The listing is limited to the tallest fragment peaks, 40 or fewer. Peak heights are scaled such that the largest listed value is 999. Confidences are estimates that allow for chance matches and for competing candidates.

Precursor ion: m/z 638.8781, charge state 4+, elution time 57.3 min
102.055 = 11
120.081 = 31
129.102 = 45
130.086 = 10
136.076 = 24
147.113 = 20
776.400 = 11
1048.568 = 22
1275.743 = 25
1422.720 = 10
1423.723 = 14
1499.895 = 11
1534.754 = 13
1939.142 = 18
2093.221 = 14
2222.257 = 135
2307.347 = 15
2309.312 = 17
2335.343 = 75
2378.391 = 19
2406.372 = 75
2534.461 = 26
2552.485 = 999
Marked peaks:
147.113 → y1 +K
1939.142 → b17
2093.221 → b19 +PG
2222.257 → b20 +E
2335.343 → b21 +L
2406.372 → b22 +A
129.102 → y1-H2O
130.086 → y1-NH3
2378.391 → y22-H2O
2307.347 → a21
2552.485 → prec
102.055 → imm. E
Best match: RSTITSREIQTAVRLLLPGELAK
Match probability: 90%
Formula: C111H198N34O34 | Theoretical neutral mass: 2551.4810 Da | Precursor mass error: +0.9 ppm | Matched intensity: 88% | Cleavages seen: 5 of 22 | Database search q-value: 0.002 | Measured neutral mass: 2551.483 Da

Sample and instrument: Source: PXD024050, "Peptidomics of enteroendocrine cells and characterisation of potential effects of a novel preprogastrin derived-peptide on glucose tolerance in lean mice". The sample originates from Mus musculus. The digest was prepared with trypsin. MS/MS acquired on Q Exactive.